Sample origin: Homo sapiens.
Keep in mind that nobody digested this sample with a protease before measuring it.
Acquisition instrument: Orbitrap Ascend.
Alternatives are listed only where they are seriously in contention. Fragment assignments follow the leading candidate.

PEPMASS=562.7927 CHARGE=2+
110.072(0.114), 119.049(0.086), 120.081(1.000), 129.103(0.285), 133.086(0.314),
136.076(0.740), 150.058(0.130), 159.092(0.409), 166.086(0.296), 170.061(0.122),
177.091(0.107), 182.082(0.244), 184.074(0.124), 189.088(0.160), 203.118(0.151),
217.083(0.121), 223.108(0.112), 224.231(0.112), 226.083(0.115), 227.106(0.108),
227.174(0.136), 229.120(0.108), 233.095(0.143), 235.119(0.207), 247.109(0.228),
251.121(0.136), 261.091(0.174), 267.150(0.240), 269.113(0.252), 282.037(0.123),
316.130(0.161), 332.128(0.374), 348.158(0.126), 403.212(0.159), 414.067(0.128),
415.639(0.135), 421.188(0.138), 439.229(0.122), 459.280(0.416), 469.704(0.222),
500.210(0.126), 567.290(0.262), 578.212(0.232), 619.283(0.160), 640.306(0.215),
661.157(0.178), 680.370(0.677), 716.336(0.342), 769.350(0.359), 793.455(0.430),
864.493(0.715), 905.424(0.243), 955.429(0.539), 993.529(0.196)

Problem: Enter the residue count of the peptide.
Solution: 9 amino acid residues.

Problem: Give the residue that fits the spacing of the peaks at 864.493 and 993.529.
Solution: The interval measures 129.036 and matches glutamate (E), residue mass 129.043.

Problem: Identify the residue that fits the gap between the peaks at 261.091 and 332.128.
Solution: The difference is 71.037, which corresponds to alanine (A), residue mass 71.037.

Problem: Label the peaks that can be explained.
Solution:
y1+ +Y 182.082
y3+ +TR 439.229
y4+ +Q 567.290
y5+ +L 680.370
y6+ +L 793.455
y7+ +A 864.493
y8+ +E 993.529
b2+ +ME 261.091
b3+ +A 332.128
a2+ 233.095
imm(Y) 136.076

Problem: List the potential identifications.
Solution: MEALLQTRY
Confidence: 99%
Close rivals: none

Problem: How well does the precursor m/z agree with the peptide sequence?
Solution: The expected m/z is 562.7921, making the error +1.1 ppm.

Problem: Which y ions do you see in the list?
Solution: y1, y3, y4, y5, y6, y7 and y8.